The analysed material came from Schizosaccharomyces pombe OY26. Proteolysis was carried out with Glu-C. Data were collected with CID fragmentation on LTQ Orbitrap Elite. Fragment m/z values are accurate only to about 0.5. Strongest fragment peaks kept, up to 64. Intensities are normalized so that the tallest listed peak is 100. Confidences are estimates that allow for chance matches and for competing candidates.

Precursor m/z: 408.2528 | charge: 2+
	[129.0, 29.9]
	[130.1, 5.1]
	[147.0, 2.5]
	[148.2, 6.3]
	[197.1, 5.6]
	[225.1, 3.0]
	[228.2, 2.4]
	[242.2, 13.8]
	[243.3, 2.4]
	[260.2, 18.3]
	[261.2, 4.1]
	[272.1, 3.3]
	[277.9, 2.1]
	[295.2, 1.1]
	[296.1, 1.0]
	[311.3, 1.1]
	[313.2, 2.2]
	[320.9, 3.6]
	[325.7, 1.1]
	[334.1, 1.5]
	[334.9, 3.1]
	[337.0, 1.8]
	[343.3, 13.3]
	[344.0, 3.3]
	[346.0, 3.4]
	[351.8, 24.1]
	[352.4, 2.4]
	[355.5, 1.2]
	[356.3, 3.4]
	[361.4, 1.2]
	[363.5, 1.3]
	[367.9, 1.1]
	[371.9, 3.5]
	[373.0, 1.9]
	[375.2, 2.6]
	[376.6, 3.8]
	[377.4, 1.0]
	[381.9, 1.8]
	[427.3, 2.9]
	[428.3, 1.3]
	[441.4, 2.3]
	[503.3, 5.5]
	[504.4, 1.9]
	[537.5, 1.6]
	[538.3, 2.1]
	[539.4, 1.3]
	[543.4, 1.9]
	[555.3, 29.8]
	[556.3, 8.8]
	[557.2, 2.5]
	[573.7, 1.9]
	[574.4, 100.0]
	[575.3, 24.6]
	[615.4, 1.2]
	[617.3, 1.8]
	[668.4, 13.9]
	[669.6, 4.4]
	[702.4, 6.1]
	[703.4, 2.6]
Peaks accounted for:
y1 148.2
y4 375.2
y5 503.3
y6 574.4
y7 702.4
y7^2 351.8
b2 242.2
b3 313.2
b4 441.4
b6 555.3
b7 668.4
b2-17 225.1
b6-17 538.3
y5+i 504.4
b6+i 556.3
y6+i 575.3
b7+i 669.6
y7+i 703.4
Putative peptide: LKAKGGLE, 85%; or IKAQDLK, 10%
Modified residues: none; Error: -0.3 ppm; Bond coverage: 6 of 7; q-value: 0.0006; Observed mass: 814.491 Da; Stretches of unproven order: none